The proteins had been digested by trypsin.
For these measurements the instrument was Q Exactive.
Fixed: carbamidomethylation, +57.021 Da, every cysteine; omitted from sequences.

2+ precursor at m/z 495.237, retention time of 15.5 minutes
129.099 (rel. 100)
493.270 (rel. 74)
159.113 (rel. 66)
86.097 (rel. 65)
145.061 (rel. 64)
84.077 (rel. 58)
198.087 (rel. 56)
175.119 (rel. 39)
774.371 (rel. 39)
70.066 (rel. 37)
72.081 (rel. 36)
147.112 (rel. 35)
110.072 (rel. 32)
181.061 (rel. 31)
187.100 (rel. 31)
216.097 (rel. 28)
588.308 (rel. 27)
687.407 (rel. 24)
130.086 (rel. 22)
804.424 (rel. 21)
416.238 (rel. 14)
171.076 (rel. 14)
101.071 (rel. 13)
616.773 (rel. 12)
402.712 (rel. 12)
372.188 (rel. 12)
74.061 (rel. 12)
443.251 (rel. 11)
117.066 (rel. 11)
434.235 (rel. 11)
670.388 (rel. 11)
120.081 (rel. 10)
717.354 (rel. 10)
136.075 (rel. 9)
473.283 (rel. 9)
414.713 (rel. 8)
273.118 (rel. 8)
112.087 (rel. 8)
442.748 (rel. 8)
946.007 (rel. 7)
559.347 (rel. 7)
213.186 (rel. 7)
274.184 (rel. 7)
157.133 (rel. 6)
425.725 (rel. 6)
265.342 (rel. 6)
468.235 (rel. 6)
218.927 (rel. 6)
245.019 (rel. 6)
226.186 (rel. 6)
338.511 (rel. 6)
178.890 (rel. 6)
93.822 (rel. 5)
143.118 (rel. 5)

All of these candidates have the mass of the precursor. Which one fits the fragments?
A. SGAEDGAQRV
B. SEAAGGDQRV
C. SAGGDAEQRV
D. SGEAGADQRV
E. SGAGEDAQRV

Choice E, SGAGEDAQRV. Matched b and y ion counts: 5 for A, 1 for B, 5 for C, 3 for D and 8 for E.

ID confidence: near certain
Assignments: immonium V at 72.081, immonium Q at 101.071, immonium R-NH3 at 112.087, a2 at 117.066, b2 at 145.061, b3-H2O at 198.087, b3 at 216.097, b4 at 273.118, y2 at 274.184, y4 at 473.283, y5 at 588.308, y6 at 717.354, y7 at 774.371